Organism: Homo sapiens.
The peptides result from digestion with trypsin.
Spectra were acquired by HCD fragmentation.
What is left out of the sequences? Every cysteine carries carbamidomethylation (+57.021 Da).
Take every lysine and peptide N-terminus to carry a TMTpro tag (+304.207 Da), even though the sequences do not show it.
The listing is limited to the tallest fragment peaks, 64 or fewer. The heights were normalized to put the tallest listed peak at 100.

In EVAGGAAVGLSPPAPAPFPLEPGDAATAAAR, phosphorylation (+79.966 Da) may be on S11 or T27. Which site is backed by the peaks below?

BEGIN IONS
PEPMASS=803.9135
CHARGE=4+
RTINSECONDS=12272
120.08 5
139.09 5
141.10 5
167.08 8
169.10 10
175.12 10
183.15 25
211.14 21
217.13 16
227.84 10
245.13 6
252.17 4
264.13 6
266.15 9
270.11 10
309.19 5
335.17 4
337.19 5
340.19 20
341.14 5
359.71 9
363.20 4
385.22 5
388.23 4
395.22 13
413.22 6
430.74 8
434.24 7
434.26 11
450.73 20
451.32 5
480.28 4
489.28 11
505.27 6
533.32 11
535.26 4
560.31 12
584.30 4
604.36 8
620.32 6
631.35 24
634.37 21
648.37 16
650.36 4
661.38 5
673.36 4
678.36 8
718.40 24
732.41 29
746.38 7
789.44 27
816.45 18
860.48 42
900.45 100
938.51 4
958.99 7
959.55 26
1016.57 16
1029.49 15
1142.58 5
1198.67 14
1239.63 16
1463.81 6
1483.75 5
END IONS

Take y10++ at 450.73, y7 at 631.35 and y10 at 900.45: this evidence fits S11 and not T27. With the modification at S11, the peptide reads EVAGGAAVGLS[+79.9663]PPAPAPFPLEPGDAATAAAR.

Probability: 0.99
Assignments: imm(F) = 120.08 | internal-PA-CO = 141.10 | internal-PA = 169.10 | y1 = 175.12 | internal-PL-CO = 183.15 | internal-PL = 211.14 | internal-PF-CO = 217.13 | internal-PF = 245.13 | internal-PPA = 266.15 | internal-PGD = 270.11 | internal-PAPA = 337.19 | internal-PLE = 340.19 | internal-PGDA = 341.14 | internal-PPAP = 363.20 | y4 = 388.23 | internal-PAPF = 413.22 | internal-PPAPA = 434.24 | b1 = 434.26 | y10++ = 450.73 | y5 = 489.28 | b2 = 533.32 | y6 = 560.31 | internal-PFPLE = 584.30 | b3 = 604.36 | y13++ = 620.32 | y7 = 631.35 | b4 = 661.38 | b5 = 718.40 | y8 = 746.38 | b6 = 789.44 | b7 = 860.48 | y10 = 900.45 | y20++ = 958.99 | b8 = 959.55 | b9 = 1016.57 | y11 = 1029.49 | y12 = 1142.58 | b11-H3PO4 = 1198.67 | y13 = 1239.63 | b14-H3PO4 = 1463.81 | y15 = 1483.75